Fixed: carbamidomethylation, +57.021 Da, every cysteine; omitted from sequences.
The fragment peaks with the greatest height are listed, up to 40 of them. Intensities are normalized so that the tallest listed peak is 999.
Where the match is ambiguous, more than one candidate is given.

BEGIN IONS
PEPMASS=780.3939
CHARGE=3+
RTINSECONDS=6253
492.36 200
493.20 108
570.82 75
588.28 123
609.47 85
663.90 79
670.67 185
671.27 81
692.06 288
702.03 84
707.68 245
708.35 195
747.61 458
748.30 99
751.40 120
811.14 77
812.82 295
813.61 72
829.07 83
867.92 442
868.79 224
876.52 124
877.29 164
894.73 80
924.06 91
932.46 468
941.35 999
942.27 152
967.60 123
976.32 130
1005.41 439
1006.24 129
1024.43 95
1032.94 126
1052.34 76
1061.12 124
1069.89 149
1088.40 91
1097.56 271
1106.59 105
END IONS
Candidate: SNEKEQIQGLNDRFAGYIEK
Confidence: 0.50
Other candidates: SNEKEQLQGLNDRFAGYIEK (confidence 0.50)
Measured neutral mass: 2338.160 Da
Ions assigned (first sequence):
ion	m/z
y8++	492.36
b5+	588.28
y5+	609.47
y12++	692.06
y14++	812.82
y15++	876.52
b16++	894.73
y16++	941.35
b17++	976.32
y17++	1005.41
b18++	1032.94
y18++	1069.89

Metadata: Biological source: Bos taurus. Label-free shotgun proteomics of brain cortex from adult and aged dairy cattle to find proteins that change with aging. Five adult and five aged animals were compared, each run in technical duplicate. Recorded for this sample: material: brain cortex; health: healthy; treatment: adult (7-12 years). For digestion, trypsin was used. Acquired on LTQ Orbitrap with CID. The fragment scans are low resolution (about ±0.5 m/z).